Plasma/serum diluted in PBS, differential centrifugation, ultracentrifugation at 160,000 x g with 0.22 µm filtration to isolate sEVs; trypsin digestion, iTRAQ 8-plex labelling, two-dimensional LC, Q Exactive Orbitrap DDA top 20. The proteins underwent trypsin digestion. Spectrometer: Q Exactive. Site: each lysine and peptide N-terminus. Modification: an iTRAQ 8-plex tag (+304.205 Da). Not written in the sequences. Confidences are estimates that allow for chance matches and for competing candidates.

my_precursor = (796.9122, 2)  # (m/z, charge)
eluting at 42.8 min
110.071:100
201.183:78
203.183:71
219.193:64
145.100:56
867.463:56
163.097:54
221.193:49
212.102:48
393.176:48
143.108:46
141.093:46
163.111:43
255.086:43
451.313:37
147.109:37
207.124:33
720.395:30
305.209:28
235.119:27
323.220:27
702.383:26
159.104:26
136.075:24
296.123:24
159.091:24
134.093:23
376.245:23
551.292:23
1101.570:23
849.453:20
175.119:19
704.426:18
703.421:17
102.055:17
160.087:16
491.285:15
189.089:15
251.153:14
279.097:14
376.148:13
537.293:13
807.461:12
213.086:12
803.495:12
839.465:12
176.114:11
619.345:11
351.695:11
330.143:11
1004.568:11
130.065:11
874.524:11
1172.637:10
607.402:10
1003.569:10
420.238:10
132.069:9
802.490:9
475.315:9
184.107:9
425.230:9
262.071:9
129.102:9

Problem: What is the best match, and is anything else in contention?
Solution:
1. WGATFPHVPNY (confidence 0.99)

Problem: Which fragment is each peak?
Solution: 110.071 = imm H | 867.463 = b5+ | 393.176 = y3+ | 720.395 = b4+ | 305.209 = cleaved tag | 702.383 = b4-H2O+ | 136.075 = imm Y | 296.123 = y2+ | 159.091 = imm W | 551.292 = b7++ | 1101.570 = b7+ | 849.453 = b5-H2O+ | 491.285 = b1+ | 279.097 = y2-NH3+ | 376.148 = y3-NH3+ | 839.465 = a5+ | 619.345 = b3+

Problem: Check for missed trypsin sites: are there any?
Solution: None.